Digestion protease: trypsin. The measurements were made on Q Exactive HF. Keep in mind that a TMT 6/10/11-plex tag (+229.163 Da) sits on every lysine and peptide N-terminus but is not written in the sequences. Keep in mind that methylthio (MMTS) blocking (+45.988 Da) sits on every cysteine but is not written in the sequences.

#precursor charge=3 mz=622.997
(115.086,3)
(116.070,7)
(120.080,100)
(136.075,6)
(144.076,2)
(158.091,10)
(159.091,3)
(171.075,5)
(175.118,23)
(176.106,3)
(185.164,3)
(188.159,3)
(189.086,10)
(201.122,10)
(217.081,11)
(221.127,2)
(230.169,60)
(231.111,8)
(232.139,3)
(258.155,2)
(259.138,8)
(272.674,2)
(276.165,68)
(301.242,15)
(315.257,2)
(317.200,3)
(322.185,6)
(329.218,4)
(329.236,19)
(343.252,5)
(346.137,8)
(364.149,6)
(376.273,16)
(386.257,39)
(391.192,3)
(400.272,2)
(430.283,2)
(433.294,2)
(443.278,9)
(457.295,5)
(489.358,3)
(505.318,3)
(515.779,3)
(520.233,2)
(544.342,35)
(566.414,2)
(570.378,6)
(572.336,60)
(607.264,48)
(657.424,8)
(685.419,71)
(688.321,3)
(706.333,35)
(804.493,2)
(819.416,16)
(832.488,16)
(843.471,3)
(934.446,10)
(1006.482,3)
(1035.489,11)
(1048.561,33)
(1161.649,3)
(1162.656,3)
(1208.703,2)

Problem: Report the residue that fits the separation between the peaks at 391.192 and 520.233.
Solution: The spacing comes out at 129.041. That corresponds to glutamate (E), residue mass 129.043.

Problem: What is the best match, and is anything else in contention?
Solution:
1. VGWIFTDLVSEDTR (confidence 0.99)

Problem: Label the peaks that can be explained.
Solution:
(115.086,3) [?]
(116.070,7) [?]
(120.080,100) [imm F]
(136.075,6) [?]
(144.076,2) [?]
(158.091,10) [y1-NH3]
(159.091,3) [imm W]
(171.075,5) [?]
(175.118,23) [y1]
(176.106,3) [?]
(185.164,3) [?]
(188.159,3) [?]
(189.086,10) [internal TD-CO]
(201.122,10) [?]
(217.081,11) [internal TD]
(221.127,2) [?]
(230.169,60) [whole tag]
(231.111,8) [?]
(232.139,3) [?]
(258.155,2) [y2-H2O]
(259.138,8) [y2-NH3]
(272.674,2) [?]
(276.165,68) [y2]
(301.242,15) [a1]
(315.257,2) [?]
(317.200,3) [?]
(322.185,6) [?]
(329.218,4) [?]
(329.236,19) [b1]
(343.252,5) [?]
(346.137,8) [internal FTD-H2O]
(364.149,6) [internal FTD]
(376.273,16) [?]
(386.257,39) [b2]
(391.192,3) [y3]
(400.272,2) [?]
(430.283,2) [?]
(433.294,2) [?]
(443.278,9) [?]
(457.295,5) [?]
(489.358,3) [?]
(505.318,3) [?]
(515.779,3) [?]
(520.233,2) [y4]
(544.342,35) [a3]
(566.414,2) [?]
(570.378,6) [?]
(572.336,60) [b3]
(607.264,48) [y5]
(657.424,8) [a4]
(685.419,71) [b4]
(688.321,3) [y6-H2O]
(706.333,35) [y6]
(804.493,2) [a5]
(819.416,16) [y7]
(832.488,16) [b5]
(843.471,3) [?]
(934.446,10) [y8]
(1006.482,3) [?]
(1035.489,11) [y9]
(1048.561,33) [b7]
(1161.649,3) [b8]
(1162.656,3) [b8 M+1]
(1208.703,2) [?]

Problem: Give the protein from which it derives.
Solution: Nuclear protein localization protein 4 homolog (Nploc4, P60670, Mus musculus), residues 308 to 321; it is shared, with other genes numbering 1.